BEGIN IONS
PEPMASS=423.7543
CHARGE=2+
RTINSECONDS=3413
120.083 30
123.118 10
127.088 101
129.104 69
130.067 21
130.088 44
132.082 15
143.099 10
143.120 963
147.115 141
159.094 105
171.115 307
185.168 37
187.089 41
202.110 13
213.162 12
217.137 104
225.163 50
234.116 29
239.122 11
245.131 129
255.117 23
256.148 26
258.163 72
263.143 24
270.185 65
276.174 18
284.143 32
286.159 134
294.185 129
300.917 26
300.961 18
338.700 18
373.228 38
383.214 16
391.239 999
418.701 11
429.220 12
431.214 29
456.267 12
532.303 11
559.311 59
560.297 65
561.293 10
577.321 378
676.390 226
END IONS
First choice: GLVWPFK (confident)
Formula: C44H63N9O8; Mass error: +16.6 ppm; Matched intensity: 91%; Bonds covered: 5 of 6; Source protein: Mga helix-turn-helix domain-containing protein (CKN69_06380, A0A2R8A2X8); Protein's organism: Carnobacterium divergens; Measured neutral mass: 845.494 Da; Order taken from the database: G1-L2
Fragment ions: 120.083 is imm F; 129.104 is y1-H2O; 130.088 is y1-NH3; 143.120 is a2; 147.115 is y1; 159.094 is imm W; 171.115 is b2; 185.168 is internal LV-CO; 213.162 is internal LV; 217.137 is internal PF-CO; 245.131 is internal PF; 256.148 is internal WP-CO; 258.163 is internal VW-CO; 270.185 is b3; 276.174 is y2-H2O; 284.143 is internal WP; 286.159 is internal VW; 294.185 is y2; 338.700 is y5(2+); 373.228 is y3-H2O; 383.214 is internal VWP; 391.239 is y3; 431.214 is internal WPF; 456.267 is b4; 559.311 is y4-H2O; 560.297 is y4-NH3; 577.321 is y4; 676.390 is y5

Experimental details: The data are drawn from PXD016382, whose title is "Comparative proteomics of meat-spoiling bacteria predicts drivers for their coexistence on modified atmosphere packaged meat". Sample details: material: bacterial cells; medium: meat simulation medium; time: exponential growth phase. Digestion protease: trypsin. For these measurements the instrument was Q Exactive HF-X and fragmentation was done by HCD.